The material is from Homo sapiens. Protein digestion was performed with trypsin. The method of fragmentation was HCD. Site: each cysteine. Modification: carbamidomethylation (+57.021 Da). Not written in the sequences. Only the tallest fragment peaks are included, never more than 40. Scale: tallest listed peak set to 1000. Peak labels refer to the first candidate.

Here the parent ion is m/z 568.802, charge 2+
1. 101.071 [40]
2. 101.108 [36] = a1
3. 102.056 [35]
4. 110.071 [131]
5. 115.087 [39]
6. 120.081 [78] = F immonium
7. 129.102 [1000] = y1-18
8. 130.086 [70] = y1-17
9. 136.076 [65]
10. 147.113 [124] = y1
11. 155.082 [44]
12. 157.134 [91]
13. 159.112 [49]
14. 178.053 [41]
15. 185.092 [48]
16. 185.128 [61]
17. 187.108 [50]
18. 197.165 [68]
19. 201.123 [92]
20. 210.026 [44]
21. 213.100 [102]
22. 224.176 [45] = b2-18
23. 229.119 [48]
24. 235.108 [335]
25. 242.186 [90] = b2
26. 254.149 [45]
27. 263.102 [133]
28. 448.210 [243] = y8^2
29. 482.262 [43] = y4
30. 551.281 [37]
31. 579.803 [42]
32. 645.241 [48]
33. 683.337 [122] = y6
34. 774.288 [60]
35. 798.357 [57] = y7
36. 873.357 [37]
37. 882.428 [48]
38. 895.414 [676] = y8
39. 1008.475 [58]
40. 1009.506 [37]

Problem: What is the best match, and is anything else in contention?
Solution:
1) KLPDSNSFTK (prob. 0.99)

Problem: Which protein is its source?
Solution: Ankyrin-3 (ANK3, Q12955), residues 1838 to 1847.